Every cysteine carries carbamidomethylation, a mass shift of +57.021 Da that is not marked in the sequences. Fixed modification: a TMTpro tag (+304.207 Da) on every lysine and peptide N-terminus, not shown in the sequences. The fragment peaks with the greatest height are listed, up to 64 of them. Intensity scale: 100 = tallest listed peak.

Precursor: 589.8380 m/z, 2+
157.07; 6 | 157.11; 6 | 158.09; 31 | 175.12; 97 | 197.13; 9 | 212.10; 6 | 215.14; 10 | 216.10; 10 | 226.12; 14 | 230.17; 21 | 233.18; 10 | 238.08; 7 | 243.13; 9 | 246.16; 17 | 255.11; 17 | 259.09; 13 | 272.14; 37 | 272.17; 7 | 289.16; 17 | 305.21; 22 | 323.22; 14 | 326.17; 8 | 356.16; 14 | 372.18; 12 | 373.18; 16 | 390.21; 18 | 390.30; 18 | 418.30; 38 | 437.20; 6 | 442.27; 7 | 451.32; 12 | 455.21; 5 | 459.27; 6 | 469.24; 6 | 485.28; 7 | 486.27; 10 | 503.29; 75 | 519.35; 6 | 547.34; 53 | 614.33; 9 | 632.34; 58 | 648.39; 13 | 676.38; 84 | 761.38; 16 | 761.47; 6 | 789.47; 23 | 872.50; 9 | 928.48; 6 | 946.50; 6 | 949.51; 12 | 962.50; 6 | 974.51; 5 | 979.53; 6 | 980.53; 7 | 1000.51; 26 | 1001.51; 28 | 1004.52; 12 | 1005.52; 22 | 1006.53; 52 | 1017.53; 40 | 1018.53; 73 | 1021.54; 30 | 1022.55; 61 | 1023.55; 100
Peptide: LEELTNR, probability 80%; alternatively LEEITNR, probability 20%
Neutral mass: 1177.661 Da
Peak identities for the first candidate: y1-H2O (157.11) | y1-NH3 (158.09) | y1 (175.12) | int(LT-H2O) (197.13) | int(LT) (215.14) | int(TN) (216.10) | int(EL) (243.13) | int(EE) (259.09) | y2-NH3 (272.14) | y2 (289.16) | cleaved tag (305.21) | int(EEL) (372.18) | y3-NH3 (373.18) | y3 (390.21) | a1 (390.30) | b1 (418.30) | y4-H2O (485.28) | y4-NH3 (486.27) | y4 (503.29) | a2 (519.35) | b2 (547.34) | y5-H2O (614.33) | y5 (632.34) | a3 (648.39) | b3 (676.38) | y6 (761.38) | a4 (761.47) | b4 (789.47) | b5-H2O (872.50)

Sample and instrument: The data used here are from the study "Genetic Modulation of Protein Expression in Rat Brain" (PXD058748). The sample analysed here came from Rattus norvegicus. The protease here was trypsin. For these measurements the instrument was Orbitrap Fusion and fragmentation was done by HCD.